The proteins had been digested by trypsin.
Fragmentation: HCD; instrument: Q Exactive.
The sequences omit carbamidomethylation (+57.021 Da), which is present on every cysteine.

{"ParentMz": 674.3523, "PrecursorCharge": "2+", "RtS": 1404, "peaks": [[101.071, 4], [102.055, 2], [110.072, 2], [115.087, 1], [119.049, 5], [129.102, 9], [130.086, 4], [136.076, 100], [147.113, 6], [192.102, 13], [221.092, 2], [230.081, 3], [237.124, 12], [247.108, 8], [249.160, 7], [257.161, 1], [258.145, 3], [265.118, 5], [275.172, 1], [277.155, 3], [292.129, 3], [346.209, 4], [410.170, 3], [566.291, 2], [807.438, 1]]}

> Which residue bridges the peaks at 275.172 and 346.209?
The difference is 71.037, which corresponds to alanine (A), residue mass 71.037.

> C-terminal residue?
Lysine [K].

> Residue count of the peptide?
12 amino acid residues.

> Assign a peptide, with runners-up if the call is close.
{"YTYLAAVGYAQK": 0.99}

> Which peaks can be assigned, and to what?
Q immonium 101.071 | y1-H2O 129.102 | y1-NH3 130.086 | Y immonium 136.076 | y1 147.113 | int GY 221.092 | a2 237.124 | b2-H2O 247.108 | int YL-CO 249.160 | y2-H2O 257.161 | y2-NH3 258.145 | b2 265.118 | y2 275.172 | int YL 277.155 | int GYA 292.129 | y3 346.209 | b3-H2O 410.170 | y5 566.291 | y8 807.438

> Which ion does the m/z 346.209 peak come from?
At m/z 346.209: y3, corresponding to the last 3 residues (AQK), charge 1+.

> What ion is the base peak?
Ion: Y immonium. m/z: 136.076. Corresponds to the immonium ion of tyrosine.

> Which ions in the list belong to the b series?
b2.

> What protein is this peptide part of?
Sulfate ABC transporter substrate-binding protein (EAY46_10370, A0ABR9Z4V3), residues 157 to 168 (shared; other genes: 4).